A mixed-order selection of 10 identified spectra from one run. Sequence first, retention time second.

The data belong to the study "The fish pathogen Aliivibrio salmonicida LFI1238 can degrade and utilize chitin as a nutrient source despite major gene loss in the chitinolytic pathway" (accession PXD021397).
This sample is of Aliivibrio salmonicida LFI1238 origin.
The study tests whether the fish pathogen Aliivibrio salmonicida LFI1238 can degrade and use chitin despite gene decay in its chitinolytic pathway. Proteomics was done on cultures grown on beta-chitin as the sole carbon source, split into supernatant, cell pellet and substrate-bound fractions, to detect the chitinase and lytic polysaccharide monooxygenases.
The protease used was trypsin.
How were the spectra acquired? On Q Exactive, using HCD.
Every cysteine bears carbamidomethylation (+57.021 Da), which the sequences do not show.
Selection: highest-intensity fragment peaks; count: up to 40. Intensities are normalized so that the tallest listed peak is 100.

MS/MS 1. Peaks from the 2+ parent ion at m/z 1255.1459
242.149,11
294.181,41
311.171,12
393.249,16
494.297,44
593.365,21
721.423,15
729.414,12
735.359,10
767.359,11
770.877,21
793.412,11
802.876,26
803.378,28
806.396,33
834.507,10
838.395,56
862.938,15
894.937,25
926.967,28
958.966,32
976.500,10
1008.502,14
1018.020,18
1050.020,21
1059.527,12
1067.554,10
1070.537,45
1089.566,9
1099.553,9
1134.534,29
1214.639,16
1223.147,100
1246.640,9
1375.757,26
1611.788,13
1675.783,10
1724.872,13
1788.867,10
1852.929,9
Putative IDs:
#1 IAM[Oxidation]PHARPEDGVNEAALQVTVFK [99%]
Fragment annotation: {"precursor-CH4SO(2+)": 1223.15, "b16(2+)": 838.40, "b10-CH4SO": 1070.54, "y4": 494.30, "y2": 294.18, "b18(2+)": 958.97, "b10": 1134.53, "b15(2+) isotope": 803.38, "b15(2+)": 802.88, "y13": 1375.76, "b17(2+)": 894.94, "y5": 593.37, "b20-H2O(2+)": 1050.02, "y3": 393.25, "y6": 721.42, "b19(2+)": 1008.50, "b17-CH4SO": 1724.87, "b16-CH4SO": 1611.79, "b7-CH4SO": 729.41, "b14(2+)": 767.36, "b7": 793.41, "internal-LQ": 242.15, "b16": 1675.78, "b17": 1788.87, "y7": 834.51, "y20(2+)": 1089.57, "b21-H2O(2+)": 1099.55, "b18-CH4SO": 1852.93, "precursor-NH3(2+)": 1246.64}
tR = 29.9 min

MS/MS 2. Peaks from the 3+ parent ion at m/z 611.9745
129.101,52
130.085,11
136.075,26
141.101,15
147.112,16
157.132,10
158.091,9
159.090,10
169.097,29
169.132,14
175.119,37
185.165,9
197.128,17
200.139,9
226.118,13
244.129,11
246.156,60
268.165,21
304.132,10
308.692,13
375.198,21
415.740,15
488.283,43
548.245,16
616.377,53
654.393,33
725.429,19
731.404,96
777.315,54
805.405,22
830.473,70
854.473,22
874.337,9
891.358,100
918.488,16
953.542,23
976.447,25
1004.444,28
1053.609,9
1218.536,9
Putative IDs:
#1 ERFDNDNIVDKLEAR [99%]
Fragment annotation: {"b7": 891.36, "y6": 731.40, "y7": 830.47, "y2": 246.16, "b6": 777.32, "y5": 616.38, "y4": 488.28, "y1": 175.12, "b8": 1004.44, "a8": 976.45, "y3": 375.20, "b4": 548.25, "y7(2+)": 415.74, "y5(2+)": 308.69, "internal-DK": 244.13, "b7-NH3": 874.34, "b10": 1218.54, "y1-NH3": 158.09}
Probably mixed in: APVVEAPLAPTR, 2+, precursor 610.85. Ions: b2 169.10, b3 268.17, y6 654.39, y7 725.43, y8 854.47, y9 953.54
tR = 26.1 min

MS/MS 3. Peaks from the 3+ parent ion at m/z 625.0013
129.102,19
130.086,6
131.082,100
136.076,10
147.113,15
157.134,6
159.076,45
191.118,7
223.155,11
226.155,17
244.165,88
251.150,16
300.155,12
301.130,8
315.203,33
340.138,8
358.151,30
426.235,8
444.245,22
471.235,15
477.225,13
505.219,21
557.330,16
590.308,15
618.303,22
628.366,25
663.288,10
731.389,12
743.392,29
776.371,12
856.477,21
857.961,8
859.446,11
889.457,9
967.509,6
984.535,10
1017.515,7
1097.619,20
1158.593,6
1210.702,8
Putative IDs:
#1 SAFGYHIIQLDAIEAPK [99%]
Fragment annotation: {"a2": 131.08, "y2": 244.17, "b2": 159.08, "y3": 315.20, "internal-GYH": 358.15, "y7": 743.39, "y6": 628.37, "y4": 444.25, "y8": 856.48, "internal-FGYH": 505.22, "y10": 1097.62, "y1-H2O": 129.10, "y2-H2O": 226.16, "internal-HI": 251.15, "y5": 557.33, "y1": 147.11, "internal-GYHI": 471.24, "b7": 776.37, "internal-LDA": 300.16, "internal-HI-CO": 223.16, "b6": 663.29, "imm(Y)": 136.08, "y9": 984.54, "b8": 889.46, "y4-H2O": 426.24, "y11": 1210.70, "internal-YH": 301.13, "y15(2+)": 857.96, "b9": 1017.52, "y1-NH3": 130.09, "y9-NH3": 967.51}
tR = 40.9 min

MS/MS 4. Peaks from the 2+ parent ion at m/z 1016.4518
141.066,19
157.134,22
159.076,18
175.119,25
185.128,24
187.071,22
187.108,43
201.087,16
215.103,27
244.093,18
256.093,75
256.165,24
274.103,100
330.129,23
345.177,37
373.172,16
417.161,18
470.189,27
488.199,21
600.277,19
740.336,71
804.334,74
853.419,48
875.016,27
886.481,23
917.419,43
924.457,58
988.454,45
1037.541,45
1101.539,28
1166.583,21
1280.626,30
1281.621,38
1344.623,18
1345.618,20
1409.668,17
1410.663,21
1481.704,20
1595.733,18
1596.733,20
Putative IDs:
#1 ASDVDAENELALGM[Oxidation]RYDF [99%]
Fragment annotation: {"b3": 274.10, "b3-H2O": 256.09, "y6": 804.33, "y6-CH4SO": 740.34, "y8-CH4SO": 924.46, "y7-CH4SO": 853.42, "y9-CH4SO": 1037.54, "y8": 988.45, "y7": 917.42, "y11-CH4SO isotope": 1281.62, "a4": 345.18, "y11-CH4SO": 1280.63, "y9": 1101.54, "b5-H2O": 470.19, "internal-DVD": 330.13, "y10-CH4SO": 1166.58, "y12-CH4SO isotope": 1410.66, "b5": 488.20, "y11 isotope": 1345.62, "y14-CH4SO isotope": 1596.73, "y4": 600.28, "b2-H2O": 141.07, "b2": 159.08, "y11": 1344.62, "y14-CH4SO": 1595.73, "internal-SDVD": 417.16, "y12-CH4SO": 1409.67, "b4": 373.17}
tR = 44.2 min

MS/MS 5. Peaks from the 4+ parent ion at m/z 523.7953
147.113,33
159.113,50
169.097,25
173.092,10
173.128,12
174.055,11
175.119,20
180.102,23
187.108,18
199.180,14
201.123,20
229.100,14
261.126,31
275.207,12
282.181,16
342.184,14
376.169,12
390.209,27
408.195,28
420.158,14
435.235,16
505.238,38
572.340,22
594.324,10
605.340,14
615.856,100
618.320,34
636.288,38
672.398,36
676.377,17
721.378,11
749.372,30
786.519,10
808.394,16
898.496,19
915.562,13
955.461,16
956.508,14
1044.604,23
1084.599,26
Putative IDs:
#1 IM[Oxidation]FPMIISVEEIRELKK [98%]
Fragment annotation: {"y10(2+)": 615.86, "internal-SV-CO": 159.11, "b5": 636.29, "y11(2+)": 672.40, "y1": 147.11, "b2": 261.13, "b6": 749.37, "b3": 408.20, "internal-SV-H2O": 169.10, "y8": 1044.60, "y9(2+)": 572.34, "internal-IS": 201.12, "internal-SV": 187.11, "internal-PM": 229.10, "internal-PMI": 342.18, "y7": 915.56, "internal-FPM": 376.17, "y2": 275.21, "internal-IS-CO": 173.13, "a6": 721.38, "y6": 786.52}
tR = 45.5 min

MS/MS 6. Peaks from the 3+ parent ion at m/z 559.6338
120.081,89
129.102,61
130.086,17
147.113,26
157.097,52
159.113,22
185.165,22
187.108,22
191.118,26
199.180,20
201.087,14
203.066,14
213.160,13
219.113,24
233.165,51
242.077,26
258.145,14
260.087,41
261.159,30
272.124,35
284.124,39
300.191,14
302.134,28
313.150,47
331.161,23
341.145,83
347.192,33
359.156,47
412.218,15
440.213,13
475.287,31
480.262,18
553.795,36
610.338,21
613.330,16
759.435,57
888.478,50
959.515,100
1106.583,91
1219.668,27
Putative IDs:
#1 VGDSVIFAEGNIKAEK [99%]
Fragment annotation: {"y9": 959.52, "y10": 1106.58, "imm(F)": 120.08, "b4-H2O": 341.15, "a2": 129.10, "y7": 759.44, "b2": 157.10, "internal-IF-CO": 233.17, "y8": 888.48, "b4": 359.16, "internal-GDS": 260.09, "internal-DSV-H2O": 284.12, "y10(2+)": 553.80, "b3": 272.12, "y3": 347.19, "y4": 475.29, "internal-IF": 261.16, "internal-DSV": 302.13, "y11": 1219.67, "internal-GDS-H2O": 242.08, "internal-FA-CO": 191.12, "y1": 147.11, "internal-FA": 219.11, "a4": 331.16, "internal-VI-CO": 185.17, "internal-SV-CO": 159.11, "internal-SV": 187.11, "y11(2+)": 610.34, "y9(2+)": 480.26, "y1-NH3": 130.09, "internal-AE": 201.09, "internal-SVI": 300.19, "internal-DS": 203.07, "y2-H2O": 258.15, "b5-H2O": 440.21, "internal-VI": 213.16}
tR = 25.4 min

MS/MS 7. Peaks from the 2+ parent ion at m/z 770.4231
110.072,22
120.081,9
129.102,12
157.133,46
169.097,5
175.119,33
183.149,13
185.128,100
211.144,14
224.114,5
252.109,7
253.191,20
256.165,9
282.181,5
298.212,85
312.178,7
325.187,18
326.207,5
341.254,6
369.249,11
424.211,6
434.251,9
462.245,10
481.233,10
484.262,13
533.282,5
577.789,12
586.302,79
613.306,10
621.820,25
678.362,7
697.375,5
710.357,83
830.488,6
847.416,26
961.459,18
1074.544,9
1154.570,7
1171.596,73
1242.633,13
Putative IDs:
#1 ALLAPLNHPETAHR [99%]
Fragment annotation: {"b2": 185.13, "b3": 298.21, "y6": 710.36, "y10(2+)": 586.30, "y10": 1171.60, "a2": 157.13, "y1": 175.12, "y7": 847.42, "y11(2+)": 621.82, "imm(H)": 110.07, "y8": 961.46, "internal-PLN": 325.19, "internal-PL": 211.14, "y4": 484.26, "internal-PL-CO": 183.15, "y11": 1242.63, "y10-NH3(2+)": 577.79, "b4": 369.25, "y5": 613.31, "y8(2+)": 481.23, "internal-PLNH": 462.25, "y9": 1074.54, "y10-NH3": 1154.57, "y12(2+)": 678.36, "y2": 312.18, "internal-NH": 252.11, "a4": 341.25, "y7(2+)": 424.21, "b8": 830.49, "internal-AP": 169.10, "internal-NH-CO": 224.11, "internal-LAP": 282.18}
tR = 18.1 min

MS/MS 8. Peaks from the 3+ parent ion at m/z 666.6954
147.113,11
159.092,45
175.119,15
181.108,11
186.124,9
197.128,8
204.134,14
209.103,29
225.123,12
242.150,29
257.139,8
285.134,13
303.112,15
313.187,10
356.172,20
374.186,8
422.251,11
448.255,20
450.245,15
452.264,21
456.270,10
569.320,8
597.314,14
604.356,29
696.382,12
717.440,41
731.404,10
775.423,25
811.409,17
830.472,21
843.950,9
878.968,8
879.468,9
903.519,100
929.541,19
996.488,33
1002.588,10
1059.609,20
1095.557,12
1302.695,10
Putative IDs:
#1 IQAHFVDQGVWIRPFGK [99%]
Fragment annotation: {"y7": 903.52, "imm(W)": 159.09, "y6": 717.44, "b9": 996.49, "b2": 242.15, "y5": 604.36, "internal-AH": 209.10, "y7(2+)": 452.26, "y4": 448.26, "y9": 1059.61, "internal-AHF": 356.17, "b7": 811.41, "b4": 450.25, "y2": 204.13, "b5": 597.31, "internal-HF": 285.13, "b6": 696.38, "b2-NH3": 225.12, "b10": 1095.56, "a4": 422.25, "y1": 147.11, "internal-AH-CO": 181.11, "y8": 1002.59, "internal-WIR": 456.27, "b3": 313.19, "y11": 1302.70, "y2-H2O": 186.12, "y15(2+) isotope": 879.47, "a5": 569.32, "y15(2+)": 878.97, "internal-HF-CO": 257.14}
tR = 35.2 min

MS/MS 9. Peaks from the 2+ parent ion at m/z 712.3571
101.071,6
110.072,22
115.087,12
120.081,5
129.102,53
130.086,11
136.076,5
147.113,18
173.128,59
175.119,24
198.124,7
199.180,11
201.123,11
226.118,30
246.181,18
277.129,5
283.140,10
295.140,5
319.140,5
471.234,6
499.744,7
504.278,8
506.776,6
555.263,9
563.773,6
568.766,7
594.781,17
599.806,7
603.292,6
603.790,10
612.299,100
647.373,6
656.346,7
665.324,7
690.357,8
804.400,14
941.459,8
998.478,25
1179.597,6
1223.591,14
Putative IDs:
#1 TVPQGHNWTVER [99%]
Fragment annotation: {"y10(2+)": 612.30, "a2": 173.13, "internal-PQ": 226.12, "y8": 998.48, "y1": 175.12, "imm(H)": 110.07, "y6": 804.40, "y10": 1223.59, "b2": 201.12, "internal-PQG": 283.14, "y10-NH3(2+)": 603.79, "y9-NH3(2+)": 555.26, "y4": 504.28, "y7": 941.46, "y5": 690.36, "y8(2+)": 499.74, "internal-PQ-CO": 198.12, "y7(2+)": 471.23, "y9(2+)": 563.77, "imm(Q)": 101.07, "b6-NH3": 603.29}
tR = 16.3 min

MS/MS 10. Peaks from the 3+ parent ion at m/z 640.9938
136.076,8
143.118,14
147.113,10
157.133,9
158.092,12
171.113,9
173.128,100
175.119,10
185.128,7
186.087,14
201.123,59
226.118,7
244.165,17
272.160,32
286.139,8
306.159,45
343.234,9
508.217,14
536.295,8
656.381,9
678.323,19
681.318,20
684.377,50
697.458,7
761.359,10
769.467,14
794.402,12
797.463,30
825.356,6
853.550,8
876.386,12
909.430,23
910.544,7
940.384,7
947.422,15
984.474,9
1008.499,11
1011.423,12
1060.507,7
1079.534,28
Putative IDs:
#1 RVGVGSQILADM[Oxidation]GISDMR [99%]
Fragment annotation: {"b7": 684.38, "y2": 306.16, "b8": 797.46, "y6": 678.32, "y9-CH4SO": 947.42, "y4": 508.22, "a8": 769.47, "y1-NH3": 158.09, "y9": 1011.42, "y8-CH4SO": 876.39, "y1": 175.12, "y7-CH4SO": 761.36, "a7": 656.38, "y8": 940.38, "y10-CH4SO": 1060.51, "b9": 910.54, "y7": 825.36}
tR = 29.5 min